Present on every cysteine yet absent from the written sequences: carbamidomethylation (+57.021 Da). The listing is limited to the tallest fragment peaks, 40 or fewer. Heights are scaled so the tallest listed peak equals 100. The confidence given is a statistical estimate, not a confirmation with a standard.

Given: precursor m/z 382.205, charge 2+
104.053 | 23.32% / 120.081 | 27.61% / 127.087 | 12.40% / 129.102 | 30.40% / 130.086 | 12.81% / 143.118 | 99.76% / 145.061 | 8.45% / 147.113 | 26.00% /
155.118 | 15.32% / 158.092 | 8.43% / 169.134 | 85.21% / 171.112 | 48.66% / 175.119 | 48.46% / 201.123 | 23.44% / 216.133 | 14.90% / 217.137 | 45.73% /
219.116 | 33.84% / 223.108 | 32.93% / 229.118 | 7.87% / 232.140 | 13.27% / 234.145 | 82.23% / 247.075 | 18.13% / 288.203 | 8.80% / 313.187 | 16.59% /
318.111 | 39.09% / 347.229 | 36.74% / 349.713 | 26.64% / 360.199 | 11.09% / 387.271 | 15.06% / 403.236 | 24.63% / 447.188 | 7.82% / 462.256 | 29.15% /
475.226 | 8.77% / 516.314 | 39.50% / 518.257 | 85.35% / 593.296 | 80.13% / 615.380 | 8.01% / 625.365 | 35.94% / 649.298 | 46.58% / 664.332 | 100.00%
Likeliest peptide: VAMDISK
Confidence in the match: 99%
Modifications: none
Molecular formula: C32H58N8O11S
Monoisotopic mass: 762.3946 Da
Explained intensity: 51%
Bond coverage: 6 of 6
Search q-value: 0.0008
Observed mass: 762.395 Da
Order not fixed by the main ion series: none
Interpreted peaks:
104.053 | 23.32% [imm. M] / 120.081 | 27.61% [?] / 127.087 | 12.40% [?] / 129.102 | 30.40% [y(1)-H2O] / 130.086 | 12.81% [y(1)-NH3] / 143.118 | 99.76% [a(2)] / 145.061 | 8.45% [?] / 147.113 | 26.00% [y(1)] /
155.118 | 15.32% [?] / 158.092 | 8.43% [?] / 169.134 | 85.21% [?] / 171.112 | 48.66% [b(2)] / 175.119 | 48.46% [?] / 201.123 | 23.44% [internal IS] / 216.133 | 14.90% [y(2)-H2O] / 217.137 | 45.73% [?] /
219.116 | 33.84% [?] / 223.108 | 32.93% [?] / 229.118 | 7.87% [internal DI] / 232.140 | 13.27% [?] / 234.145 | 82.23% [y(2)] / 247.075 | 18.13% [internal MD] / 288.203 | 8.80% [?] / 313.187 | 16.59% [?] /
318.111 | 39.09% [internal AMD] / 347.229 | 36.74% [y(3)] / 349.713 | 26.64% [?] / 360.199 | 11.09% [?] / 387.271 | 15.06% [?] / 403.236 | 24.63% [?] / 447.188 | 7.82% [internal MDIS] / 462.256 | 29.15% [y(4)] /
475.226 | 8.77% [?] / 516.314 | 39.50% [?] / 518.257 | 85.35% [?] / 593.296 | 80.13% [y(5)] / 615.380 | 8.01% [?] / 625.365 | 35.94% [?] / 649.298 | 46.58% [?] / 664.332 | 100.00% [y(6)]

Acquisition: The material is from Marchantia polymorpha. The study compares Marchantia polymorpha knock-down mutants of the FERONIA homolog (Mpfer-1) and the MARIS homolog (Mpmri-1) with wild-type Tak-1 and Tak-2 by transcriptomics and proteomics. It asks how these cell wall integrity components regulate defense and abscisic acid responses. Recorded for this sample: run type: fraction series; material: thallus with rhizoids; pooled conditions: Tak-1, Tak-2, Mpfer-1, Mpmri-1; extract: strong cation exchange fractionation; fraction: SCX fraction 5. Protein digestion was performed with trypsin. Run on Q Exactive Plus, fragmented with HCD.